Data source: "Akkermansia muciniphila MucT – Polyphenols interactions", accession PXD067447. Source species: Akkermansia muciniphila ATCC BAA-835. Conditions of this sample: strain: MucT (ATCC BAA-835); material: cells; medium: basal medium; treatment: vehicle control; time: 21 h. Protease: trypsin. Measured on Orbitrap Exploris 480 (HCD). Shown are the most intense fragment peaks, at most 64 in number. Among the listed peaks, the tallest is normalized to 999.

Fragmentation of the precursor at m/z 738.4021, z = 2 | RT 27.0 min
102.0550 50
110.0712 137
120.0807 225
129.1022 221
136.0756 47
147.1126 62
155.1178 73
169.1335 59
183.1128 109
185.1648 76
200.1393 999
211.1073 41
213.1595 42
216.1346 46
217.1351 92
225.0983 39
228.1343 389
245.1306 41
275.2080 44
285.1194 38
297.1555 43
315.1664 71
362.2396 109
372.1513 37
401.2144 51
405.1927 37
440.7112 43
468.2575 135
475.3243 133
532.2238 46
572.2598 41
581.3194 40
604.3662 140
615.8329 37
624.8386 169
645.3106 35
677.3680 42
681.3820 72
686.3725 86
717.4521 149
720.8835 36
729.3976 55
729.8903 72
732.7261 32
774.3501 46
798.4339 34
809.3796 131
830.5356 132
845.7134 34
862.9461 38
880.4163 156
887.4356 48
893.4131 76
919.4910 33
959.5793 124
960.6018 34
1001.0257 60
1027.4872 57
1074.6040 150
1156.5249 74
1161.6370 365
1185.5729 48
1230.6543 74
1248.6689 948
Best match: NLSSDELLELSKK
Posterior probability: 0.99
Formula: C63H110N16O24 | Precursor mass error: +1.2 ppm | Intensity explained: 66% | Backbone bonds with an ion: 12 of 12 | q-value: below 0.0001 | Protein match: Phosphoribosylformylglycinamidine synthase subunit PurL (purL, B2UP02) | Protein positions: 13-25 | Taxon: Akkermansia muciniphila | Residues the ladder does not order: none
Interpreted peaks: 102.0550 is E immonium | 129.1022 is y1-H2O | 147.1126 is y1 | 200.1393 is a2 | 211.1073 is b2-NH3 | 216.1346 is int. SK | 228.1343 is b2 | 275.2080 is y2 | 297.1555 is b3-H2O | 315.1664 is b3 | 362.2396 is y3 | 475.3243 is y4 | 581.3194 is y10²⁺ | 604.3662 is y5 | 615.8329 is y11-H2O²⁺ | 624.8386 is y11²⁺ | 681.3820 is y12²⁺ | 717.4521 is y6 | 729.3976 is prec-H2O²⁺ | 729.8903 is prec-NH3²⁺ | 830.5356 is y7 | 959.5793 is y8 | 1074.6040 is y9 | 1161.6370 is y10 | 1230.6543 is y11-H2O | 1248.6689 is y11
Apparently also in the isolation window: RPVDPEDAFEPFGWEKNNDSHSAATPSHSISHE (5+), giving 285.1194 is y2 | 372.1513 is y3 | 468.2575 is b4 | 809.3796 is b7 | 880.4163 is b8 | 893.4131 is y8 | 1027.4872 is b9 | 1156.5249 is b10